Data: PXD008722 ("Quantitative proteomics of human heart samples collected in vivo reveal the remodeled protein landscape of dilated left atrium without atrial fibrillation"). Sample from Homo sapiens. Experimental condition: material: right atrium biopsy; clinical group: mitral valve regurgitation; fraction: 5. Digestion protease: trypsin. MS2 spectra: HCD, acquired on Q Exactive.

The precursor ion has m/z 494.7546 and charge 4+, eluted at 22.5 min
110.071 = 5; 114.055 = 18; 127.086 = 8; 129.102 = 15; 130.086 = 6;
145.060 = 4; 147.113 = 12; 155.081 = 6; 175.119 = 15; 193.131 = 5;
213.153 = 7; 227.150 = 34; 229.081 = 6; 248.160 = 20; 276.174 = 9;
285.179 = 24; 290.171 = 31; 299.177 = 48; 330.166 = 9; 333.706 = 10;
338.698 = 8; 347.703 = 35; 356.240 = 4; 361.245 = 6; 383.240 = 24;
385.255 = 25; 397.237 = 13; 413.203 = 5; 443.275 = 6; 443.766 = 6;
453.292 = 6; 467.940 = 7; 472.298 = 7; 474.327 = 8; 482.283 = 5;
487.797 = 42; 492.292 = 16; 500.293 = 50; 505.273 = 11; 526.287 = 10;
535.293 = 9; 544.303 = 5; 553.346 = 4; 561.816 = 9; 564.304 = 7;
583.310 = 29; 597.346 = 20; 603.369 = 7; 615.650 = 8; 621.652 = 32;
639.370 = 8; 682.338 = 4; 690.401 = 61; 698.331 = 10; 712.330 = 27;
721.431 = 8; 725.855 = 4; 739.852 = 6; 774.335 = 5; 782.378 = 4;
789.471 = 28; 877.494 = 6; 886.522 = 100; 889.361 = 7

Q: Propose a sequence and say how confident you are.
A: (+42.01)-ADGSSDAAREPRPAPAPIR
Probability correct: 99%
Competing matches: none found

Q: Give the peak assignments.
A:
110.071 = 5 [unknown]; 114.055 = 18 [b1]; 127.086 = 8 [unknown]; 129.102 = 15 [unknown]; 130.086 = 6 [unknown];
145.060 = 4 [unknown]; 147.113 = 12 [unknown]; 155.081 = 6 [unknown]; 175.119 = 15 [y1]; 193.131 = 5 [y3(2+)];
213.153 = 7 [unknown]; 227.150 = 34 [unknown]; 229.081 = 6 [b2]; 248.160 = 20 [unknown]; 276.174 = 9 [unknown];
285.179 = 24 [unknown]; 290.171 = 31 [unknown]; 299.177 = 48 [unknown]; 330.166 = 9 [unknown]; 333.706 = 10 [unknown];
338.698 = 8 [unknown]; 347.703 = 35 [unknown]; 356.240 = 4 [unknown]; 361.245 = 6 [unknown]; 383.240 = 24 [unknown];
385.255 = 25 [y3]; 397.237 = 13 [unknown]; 413.203 = 5 [unknown]; 443.275 = 6 [unknown]; 443.766 = 6 [unknown];
453.292 = 6 [unknown]; 467.940 = 7 [y13(3+)]; 472.298 = 7 [unknown]; 474.327 = 8 [unknown]; 482.283 = 5 [unknown];
487.797 = 42 [y9(2+)]; 492.292 = 16 [unknown]; 500.293 = 50 [unknown]; 505.273 = 11 [unknown]; 526.287 = 10 [unknown];
535.293 = 9 [y15(3+)]; 544.303 = 5 [unknown]; 553.346 = 4 [y5]; 561.816 = 9 [unknown]; 564.304 = 7 [y16(3+)];
583.310 = 29 [y17(3+)]; 597.346 = 20 [unknown]; 603.369 = 7 [unknown]; 615.650 = 8 [unknown]; 621.652 = 32 [y18(3+)];
639.370 = 8 [unknown]; 682.338 = 4 [unknown]; 690.401 = 61 [unknown]; 698.331 = 10 [unknown]; 712.330 = 27 [b14(2+)];
721.431 = 8 [y7]; 725.855 = 4 [unknown]; 739.852 = 6 [unknown]; 774.335 = 5 [unknown]; 782.378 = 4 [unknown];
789.471 = 28 [unknown]; 877.494 = 6 [unknown]; 886.522 = 100 [unknown]; 889.361 = 7 [unknown]

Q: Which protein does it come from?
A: Troponin I, cardiac muscle (TNNI3, P19429), residues 2 to 20.

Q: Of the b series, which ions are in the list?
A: b1, b2 and b14.

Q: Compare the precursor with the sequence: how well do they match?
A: +1.1 ppm, based on a calculated m/z of 494.7541.

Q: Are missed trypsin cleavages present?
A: Number missed: 1, directly after R9.